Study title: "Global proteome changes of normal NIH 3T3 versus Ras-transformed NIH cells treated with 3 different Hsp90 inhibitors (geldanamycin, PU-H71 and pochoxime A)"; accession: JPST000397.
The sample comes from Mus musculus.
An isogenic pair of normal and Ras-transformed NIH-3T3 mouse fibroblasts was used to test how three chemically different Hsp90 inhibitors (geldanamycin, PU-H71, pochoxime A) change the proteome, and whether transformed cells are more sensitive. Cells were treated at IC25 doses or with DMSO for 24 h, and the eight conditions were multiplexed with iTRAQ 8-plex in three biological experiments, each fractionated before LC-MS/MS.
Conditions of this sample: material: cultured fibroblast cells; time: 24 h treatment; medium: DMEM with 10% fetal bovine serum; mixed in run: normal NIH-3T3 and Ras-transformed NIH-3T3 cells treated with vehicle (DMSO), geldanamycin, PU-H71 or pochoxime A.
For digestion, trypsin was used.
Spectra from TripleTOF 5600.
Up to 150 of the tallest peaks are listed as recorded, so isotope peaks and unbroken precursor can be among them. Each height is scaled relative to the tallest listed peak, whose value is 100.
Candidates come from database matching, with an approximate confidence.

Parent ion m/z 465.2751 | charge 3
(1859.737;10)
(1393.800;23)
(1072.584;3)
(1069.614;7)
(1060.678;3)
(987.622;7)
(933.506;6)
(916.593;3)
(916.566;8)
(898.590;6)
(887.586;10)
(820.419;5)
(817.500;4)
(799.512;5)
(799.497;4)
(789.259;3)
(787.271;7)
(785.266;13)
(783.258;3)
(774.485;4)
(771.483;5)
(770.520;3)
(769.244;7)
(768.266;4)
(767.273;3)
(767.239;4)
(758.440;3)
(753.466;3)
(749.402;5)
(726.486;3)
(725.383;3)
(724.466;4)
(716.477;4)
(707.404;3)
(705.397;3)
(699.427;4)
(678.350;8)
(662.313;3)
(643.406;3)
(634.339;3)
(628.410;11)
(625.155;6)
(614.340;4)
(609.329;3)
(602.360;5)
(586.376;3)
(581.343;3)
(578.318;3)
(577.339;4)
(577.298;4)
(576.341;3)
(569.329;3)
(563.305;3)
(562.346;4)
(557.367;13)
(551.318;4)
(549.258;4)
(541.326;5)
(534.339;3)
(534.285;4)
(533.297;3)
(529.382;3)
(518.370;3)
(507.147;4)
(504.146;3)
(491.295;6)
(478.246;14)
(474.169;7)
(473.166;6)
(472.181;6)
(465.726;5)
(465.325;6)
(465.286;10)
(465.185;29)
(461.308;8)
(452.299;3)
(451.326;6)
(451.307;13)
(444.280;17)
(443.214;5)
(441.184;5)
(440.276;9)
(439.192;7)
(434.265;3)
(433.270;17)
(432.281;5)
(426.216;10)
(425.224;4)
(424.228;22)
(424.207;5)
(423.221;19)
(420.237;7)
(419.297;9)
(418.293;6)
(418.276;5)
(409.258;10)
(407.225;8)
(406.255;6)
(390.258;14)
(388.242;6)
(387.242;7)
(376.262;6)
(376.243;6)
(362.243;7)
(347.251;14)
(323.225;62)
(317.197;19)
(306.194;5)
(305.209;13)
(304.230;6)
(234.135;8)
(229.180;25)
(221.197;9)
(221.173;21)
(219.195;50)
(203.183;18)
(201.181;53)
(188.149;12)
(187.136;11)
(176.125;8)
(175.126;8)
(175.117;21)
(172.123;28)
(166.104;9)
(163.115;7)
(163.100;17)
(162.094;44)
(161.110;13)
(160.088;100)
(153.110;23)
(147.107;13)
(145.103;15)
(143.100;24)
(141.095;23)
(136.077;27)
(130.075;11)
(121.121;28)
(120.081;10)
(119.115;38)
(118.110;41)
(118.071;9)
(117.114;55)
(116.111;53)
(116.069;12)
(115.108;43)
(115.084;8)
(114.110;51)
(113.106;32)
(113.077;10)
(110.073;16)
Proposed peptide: (itraq8)-RLAATVATMR
Chance of being right: 0.90
Mods: an iTRAQ 8-plex tag on the N-terminus; Elemental formula: C52[13C]7H108N19[15N]O16S; Calculated mass: 1392.8178 Da; Mass error: -10.3 ppm; Organism: Mus musculus; Measured neutral mass: 1392.803 Da
Marked peaks:
  113.11 tag reporter
  114.11 tag reporter
  115.11 tag reporter
  116.11 tag reporter
  117.11 tag reporter
  118.11 tag reporter
  119.12 tag reporter
  121.12 tag reporter
  175.12 y1
  305.21 tag ion
  323.23 b3^2
  409.26 b5^2
  461.31 b1
  478.25 y4
  557.37 b2-NH3
  577.30 y5
  628.41 b3-NH3
  678.35 y6
  699.43 b4-NH3
  716.48 b4
  749.40 y7
  799.51 b5-H2O
  817.50 b5
  820.42 y8
  898.59 b6-H2O
  916.57 b6
  933.51 y9
  987.62 b7
  1393.80 precursor